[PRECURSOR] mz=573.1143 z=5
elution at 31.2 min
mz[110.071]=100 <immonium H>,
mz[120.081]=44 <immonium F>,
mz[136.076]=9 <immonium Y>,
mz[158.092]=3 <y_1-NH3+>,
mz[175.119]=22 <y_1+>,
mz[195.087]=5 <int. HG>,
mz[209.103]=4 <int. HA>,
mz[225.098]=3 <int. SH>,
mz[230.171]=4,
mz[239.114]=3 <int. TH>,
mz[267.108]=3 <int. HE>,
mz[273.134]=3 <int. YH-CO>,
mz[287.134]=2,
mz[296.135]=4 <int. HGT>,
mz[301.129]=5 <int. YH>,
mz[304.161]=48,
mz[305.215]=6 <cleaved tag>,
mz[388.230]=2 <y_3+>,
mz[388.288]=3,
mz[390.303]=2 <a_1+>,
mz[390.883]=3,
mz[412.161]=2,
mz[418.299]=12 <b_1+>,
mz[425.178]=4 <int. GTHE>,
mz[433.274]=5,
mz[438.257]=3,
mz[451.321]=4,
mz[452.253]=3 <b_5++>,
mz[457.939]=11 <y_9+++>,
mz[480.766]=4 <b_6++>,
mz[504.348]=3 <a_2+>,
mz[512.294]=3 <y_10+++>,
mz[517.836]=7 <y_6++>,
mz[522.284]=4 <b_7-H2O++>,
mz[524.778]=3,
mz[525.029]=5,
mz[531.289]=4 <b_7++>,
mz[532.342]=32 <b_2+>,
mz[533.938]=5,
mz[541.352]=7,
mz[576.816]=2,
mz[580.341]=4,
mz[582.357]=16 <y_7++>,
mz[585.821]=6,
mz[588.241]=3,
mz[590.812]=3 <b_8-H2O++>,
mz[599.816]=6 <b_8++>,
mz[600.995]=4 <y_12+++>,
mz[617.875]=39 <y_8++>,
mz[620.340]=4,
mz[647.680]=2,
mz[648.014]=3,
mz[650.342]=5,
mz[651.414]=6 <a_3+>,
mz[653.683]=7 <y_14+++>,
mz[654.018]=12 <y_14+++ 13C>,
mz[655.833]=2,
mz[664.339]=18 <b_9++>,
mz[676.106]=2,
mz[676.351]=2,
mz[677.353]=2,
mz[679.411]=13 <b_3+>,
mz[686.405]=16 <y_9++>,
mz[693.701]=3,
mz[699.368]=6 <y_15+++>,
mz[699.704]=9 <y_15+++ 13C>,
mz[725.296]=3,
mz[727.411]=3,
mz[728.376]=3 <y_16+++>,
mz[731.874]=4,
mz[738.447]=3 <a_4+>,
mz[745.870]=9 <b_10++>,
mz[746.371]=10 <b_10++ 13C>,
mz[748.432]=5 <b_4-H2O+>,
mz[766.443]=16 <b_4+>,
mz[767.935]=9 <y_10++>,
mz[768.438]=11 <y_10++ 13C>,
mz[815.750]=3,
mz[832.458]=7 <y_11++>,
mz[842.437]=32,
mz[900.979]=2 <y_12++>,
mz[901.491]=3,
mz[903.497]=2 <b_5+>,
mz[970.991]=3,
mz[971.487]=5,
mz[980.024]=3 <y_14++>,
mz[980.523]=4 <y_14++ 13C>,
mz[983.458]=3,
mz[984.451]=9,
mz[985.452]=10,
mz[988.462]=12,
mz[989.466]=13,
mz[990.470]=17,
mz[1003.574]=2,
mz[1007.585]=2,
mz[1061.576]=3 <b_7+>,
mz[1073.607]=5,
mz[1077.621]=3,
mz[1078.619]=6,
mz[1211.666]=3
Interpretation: [TMTpro]-LNFSHGTHEYHAETIK[TMTpro]NVR
Conf.: confident
Alternative assignments: n/a
Chemical formula: C115[13C]14H199N33[15N]4O36
Theoretical neutral mass: 2860.5230 Da
Precursor mass error: +4.2 ppm
Share of listed intensity explained: 66%
Bonds covered: 15 of 18
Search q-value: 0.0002
From protein: Pyruvate kinase PKM (PKM, P14618)
Taxon: Homo sapiens
Neutral mass: 2860.535 Da

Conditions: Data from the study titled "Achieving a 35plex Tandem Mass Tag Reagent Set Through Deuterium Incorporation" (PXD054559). This one is from Homo sapiens. Sample conditions: material: cells. Proteins were subjected to digestion with trypsin. Note that fragmentation was by HCD.